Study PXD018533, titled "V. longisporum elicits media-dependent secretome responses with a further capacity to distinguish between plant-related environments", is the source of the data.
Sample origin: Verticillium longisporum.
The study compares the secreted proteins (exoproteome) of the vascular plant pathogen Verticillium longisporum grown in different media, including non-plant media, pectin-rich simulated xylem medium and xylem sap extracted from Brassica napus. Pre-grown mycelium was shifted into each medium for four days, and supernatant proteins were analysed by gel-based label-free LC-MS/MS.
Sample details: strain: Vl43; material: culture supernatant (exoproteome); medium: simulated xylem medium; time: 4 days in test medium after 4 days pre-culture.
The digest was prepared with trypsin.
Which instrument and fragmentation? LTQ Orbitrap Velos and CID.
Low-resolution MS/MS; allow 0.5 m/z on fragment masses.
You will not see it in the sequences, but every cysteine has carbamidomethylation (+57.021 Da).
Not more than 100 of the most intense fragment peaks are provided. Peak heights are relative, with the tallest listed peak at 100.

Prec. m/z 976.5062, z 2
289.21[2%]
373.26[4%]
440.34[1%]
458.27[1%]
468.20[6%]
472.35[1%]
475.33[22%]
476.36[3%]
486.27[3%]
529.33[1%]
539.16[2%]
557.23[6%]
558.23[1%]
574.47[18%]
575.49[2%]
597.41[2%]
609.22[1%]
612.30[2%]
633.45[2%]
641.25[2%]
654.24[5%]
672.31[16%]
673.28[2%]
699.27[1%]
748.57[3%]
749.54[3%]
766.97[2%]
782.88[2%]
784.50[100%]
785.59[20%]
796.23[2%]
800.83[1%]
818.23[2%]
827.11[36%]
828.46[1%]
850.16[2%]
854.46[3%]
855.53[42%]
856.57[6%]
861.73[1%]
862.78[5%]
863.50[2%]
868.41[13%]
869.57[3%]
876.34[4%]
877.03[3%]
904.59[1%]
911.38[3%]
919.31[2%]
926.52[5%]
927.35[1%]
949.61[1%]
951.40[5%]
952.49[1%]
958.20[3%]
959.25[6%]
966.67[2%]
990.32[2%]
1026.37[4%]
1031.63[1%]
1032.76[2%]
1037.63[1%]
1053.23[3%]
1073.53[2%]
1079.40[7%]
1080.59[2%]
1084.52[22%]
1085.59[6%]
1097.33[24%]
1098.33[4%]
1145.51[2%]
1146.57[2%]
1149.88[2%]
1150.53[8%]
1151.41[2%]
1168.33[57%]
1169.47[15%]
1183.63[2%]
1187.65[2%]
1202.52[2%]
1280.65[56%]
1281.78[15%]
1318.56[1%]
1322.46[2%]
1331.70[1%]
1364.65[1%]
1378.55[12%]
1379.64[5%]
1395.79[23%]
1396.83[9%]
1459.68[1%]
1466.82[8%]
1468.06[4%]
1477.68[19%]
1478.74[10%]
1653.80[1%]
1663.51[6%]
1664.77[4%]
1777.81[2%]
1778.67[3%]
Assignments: 289.21 (y2+ +NR), 475.33 (y3+ +W), 574.47 (y4+ +V), 784.50 (y6+ +PI), 855.53 (y7+ +A), 926.52 (y8+ +A), 1084.52 (y10+ +TG), 1280.65 (y12+ +PV), 1395.79 (y13+ +D), 1466.82 (y14+ +A), 827.11 (y15++ +W), 486.27 (b4+), 672.31 (b6+ +AD), 868.41 (b8+ +PV), 1026.37 (b10+ +TG), 1097.33 (b11+ +A), 1168.33 (b12+ +A), 1378.55 (b14+ +PI), 1477.68 (b15+ +V), 1777.81 (b17+ +WN), 468.20 (b4-H2O+), 539.16 (b5-H2O+), 654.24 (b6-H2O+), 951.40 (b9-H2O+), 1079.40 (b11-H2O+), 1150.53 (b12-H2O+), 476.36 (y3+ isotope), 575.49 (y4+ isotope), 673.28 (b6+ isotope), 785.59 (y6+ isotope), 856.57 (y7+ isotope), 869.57 (b8+ isotope), 927.35 (y8+ isotope), 952.49 (b9-H2O+ isotope), 1080.59 (b11-H2O+ isotope), 1085.59 (y10+ isotope), 1098.33 (b11+ isotope), 1151.41 (b12-H2O+ isotope), 1169.47 (b12+ isotope), 1281.78 (y12+ isotope), 1379.64 (b14+ isotope), 1396.83 (y13+ isotope), 1478.74 (b15+ isotope), 1778.67 (b17+ isotope)
Sequences that fit:
1. EAVWADPVTGAAPIVWNR (secure, 99%)
Molecular formula: C90H134N24O25
Theoretical neutral mass: 1950.9952 Da
Mass error: +1.4 ppm
Intensity explained: 83%
Bonds covered: 12 of 17
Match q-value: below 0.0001
Observed mass: 1950.998 Da